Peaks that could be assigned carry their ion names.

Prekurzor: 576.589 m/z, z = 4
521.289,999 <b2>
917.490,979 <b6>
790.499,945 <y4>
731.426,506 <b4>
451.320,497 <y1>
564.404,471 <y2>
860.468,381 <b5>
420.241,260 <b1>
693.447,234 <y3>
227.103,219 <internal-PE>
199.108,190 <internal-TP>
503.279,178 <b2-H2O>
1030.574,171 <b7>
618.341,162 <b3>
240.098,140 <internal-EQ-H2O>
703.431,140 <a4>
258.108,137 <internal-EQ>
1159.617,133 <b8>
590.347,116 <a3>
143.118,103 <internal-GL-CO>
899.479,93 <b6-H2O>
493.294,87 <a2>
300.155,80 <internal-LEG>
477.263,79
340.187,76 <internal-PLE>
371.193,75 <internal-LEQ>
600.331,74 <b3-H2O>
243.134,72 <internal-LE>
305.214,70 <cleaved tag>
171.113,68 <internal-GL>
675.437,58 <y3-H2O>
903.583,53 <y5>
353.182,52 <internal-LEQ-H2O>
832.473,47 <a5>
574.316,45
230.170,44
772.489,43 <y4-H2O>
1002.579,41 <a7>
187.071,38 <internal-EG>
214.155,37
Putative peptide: [+304.2071]-DTPLEGLEQLLPELK[+304.2071]
Certainty: 0.99
Lower-ranked matches: -
PTMs: a TMTpro tag on the N-terminus and a TMTpro tag on K15
Calculated mass: 2302.3281 Da
Matched intensity: 97%
Neutral mass: 2302.327 Da
Order not shown by the fragments: Q9-L10

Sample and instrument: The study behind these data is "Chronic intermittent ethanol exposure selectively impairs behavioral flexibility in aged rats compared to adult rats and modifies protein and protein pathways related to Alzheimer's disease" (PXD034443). The sample derives from Rattus norvegicus. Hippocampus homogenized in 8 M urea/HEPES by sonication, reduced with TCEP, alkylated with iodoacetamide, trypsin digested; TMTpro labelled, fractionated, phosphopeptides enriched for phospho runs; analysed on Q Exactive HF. The sample: material: hippocampus; time: aged (70 weeks old at start); tmt mix: ethanol gavage and water gavage rats; fraction: 3. Proteolysis was carried out with trypsin. Mass spectrometer: Q Exactive HF.